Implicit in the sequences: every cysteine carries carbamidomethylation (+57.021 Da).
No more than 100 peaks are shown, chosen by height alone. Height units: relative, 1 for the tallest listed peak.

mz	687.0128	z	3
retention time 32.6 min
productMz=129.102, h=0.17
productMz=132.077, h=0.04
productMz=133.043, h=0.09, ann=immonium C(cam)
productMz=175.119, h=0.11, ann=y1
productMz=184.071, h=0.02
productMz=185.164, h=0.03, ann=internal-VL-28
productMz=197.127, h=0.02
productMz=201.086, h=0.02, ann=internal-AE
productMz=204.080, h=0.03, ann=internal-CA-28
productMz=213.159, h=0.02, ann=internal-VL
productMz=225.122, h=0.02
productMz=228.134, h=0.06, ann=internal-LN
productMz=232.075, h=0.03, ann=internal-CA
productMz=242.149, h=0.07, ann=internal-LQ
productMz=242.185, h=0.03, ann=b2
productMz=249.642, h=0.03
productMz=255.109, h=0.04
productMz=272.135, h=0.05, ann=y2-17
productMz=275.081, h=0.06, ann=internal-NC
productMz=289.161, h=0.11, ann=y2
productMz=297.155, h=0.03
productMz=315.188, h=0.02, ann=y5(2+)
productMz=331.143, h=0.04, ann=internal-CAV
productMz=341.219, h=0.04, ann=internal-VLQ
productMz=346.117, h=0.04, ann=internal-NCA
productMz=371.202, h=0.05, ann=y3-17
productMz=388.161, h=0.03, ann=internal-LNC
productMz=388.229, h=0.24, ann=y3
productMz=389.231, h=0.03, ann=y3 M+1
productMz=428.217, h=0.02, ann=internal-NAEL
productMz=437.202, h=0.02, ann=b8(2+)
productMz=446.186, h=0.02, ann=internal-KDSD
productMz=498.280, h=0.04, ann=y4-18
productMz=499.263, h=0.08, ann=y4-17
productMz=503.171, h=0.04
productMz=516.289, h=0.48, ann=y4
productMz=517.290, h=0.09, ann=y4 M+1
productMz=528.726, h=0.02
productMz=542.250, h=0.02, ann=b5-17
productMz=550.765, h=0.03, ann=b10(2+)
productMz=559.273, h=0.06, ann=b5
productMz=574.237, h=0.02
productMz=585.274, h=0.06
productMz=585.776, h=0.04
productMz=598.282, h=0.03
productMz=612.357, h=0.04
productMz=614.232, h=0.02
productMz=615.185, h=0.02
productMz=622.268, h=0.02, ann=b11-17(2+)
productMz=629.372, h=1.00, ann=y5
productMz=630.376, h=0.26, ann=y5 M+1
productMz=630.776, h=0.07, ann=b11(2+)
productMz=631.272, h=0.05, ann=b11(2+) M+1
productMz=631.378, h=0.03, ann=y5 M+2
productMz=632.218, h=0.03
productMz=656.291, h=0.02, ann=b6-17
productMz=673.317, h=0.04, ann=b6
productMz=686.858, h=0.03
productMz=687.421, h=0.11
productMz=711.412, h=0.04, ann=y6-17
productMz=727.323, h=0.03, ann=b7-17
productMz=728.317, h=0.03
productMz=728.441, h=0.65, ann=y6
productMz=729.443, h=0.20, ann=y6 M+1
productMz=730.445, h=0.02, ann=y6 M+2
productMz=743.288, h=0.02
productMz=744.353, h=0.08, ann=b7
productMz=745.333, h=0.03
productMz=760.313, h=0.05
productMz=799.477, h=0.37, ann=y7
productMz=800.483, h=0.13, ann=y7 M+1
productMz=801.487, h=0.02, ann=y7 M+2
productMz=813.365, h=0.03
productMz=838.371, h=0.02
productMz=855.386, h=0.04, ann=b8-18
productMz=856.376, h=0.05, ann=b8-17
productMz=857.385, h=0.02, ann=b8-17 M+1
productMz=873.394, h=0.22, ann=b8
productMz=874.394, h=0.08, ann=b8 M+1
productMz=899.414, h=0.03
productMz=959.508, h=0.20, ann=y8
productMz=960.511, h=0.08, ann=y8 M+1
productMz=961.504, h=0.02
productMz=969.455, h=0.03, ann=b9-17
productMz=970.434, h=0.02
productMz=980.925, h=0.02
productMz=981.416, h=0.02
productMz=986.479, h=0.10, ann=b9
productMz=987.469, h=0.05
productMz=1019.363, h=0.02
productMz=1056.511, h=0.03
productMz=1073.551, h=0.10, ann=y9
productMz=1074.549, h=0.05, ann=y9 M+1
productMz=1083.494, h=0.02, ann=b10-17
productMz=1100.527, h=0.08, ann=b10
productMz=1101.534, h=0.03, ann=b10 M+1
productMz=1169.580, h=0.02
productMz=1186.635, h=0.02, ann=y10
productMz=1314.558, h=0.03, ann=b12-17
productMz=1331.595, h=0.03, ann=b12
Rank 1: IKDSDNAELNCAVLQVNR
P(correct): 65%
Alternatives: KIDSDNAELNCAVLQVNR [35%]
Two adjacent residues could be the other way round.

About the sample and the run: Sample details: run type: standard. Fragmentation = HCD. Sample: chemically synthesised peptides.